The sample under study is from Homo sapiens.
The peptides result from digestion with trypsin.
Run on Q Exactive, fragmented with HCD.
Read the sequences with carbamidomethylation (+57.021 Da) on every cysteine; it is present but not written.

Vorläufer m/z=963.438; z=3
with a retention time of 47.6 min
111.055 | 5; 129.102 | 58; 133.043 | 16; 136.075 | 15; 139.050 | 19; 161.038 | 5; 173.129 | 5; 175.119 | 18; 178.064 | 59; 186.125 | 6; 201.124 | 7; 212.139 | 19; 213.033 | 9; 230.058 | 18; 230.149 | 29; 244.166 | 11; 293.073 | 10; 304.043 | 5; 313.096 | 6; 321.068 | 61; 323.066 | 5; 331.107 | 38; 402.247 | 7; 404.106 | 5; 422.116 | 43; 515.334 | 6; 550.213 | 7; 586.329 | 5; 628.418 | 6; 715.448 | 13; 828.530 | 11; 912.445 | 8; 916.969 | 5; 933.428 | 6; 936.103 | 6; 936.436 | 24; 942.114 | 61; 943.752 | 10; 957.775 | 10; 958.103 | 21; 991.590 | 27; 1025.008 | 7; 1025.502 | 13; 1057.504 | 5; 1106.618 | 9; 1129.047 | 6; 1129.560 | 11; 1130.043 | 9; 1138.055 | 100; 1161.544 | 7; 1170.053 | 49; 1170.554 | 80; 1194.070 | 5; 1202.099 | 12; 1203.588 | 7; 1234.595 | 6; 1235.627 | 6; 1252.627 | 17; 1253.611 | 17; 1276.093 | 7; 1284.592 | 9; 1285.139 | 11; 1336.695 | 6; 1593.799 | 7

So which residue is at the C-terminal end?
Arginine, written R.

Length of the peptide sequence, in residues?
23 residues in total.

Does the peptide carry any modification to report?
Yes, record oxidation on M10.

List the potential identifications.
  CCTKPESERM[+15.9949]PCTEDYLSLILNR (99%)

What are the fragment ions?
175.119 [y(1)], 402.247 [y(3)], 515.334 [y(4)], 628.418 [y(5)], 715.448 [y(6)], 828.530 [y(7)], 991.590 [y(8)], 1106.618 [y(9)], 1336.695 [y(11)], 1593.799 [y(13)], 1170.053 [y(19)^2+], 321.068 [b(2)], 422.116 [b(3)], 550.213 [b(4)], 1138.055 [y(19)-CH4SO^2+], 1161.544 [y(19)-NH3^2+], 404.106 [b(3)-H2O], 133.043 [a(1)], 293.073 [a(2)], 942.114 [p-CH4SO^3+], 957.775 [p-NH3^3+], 136.075 [immonium Y], 958.103 [p-NH3^3+ isotope], 1170.554 [y(19)^2+ isotope]

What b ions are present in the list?
b2, b3 and b4.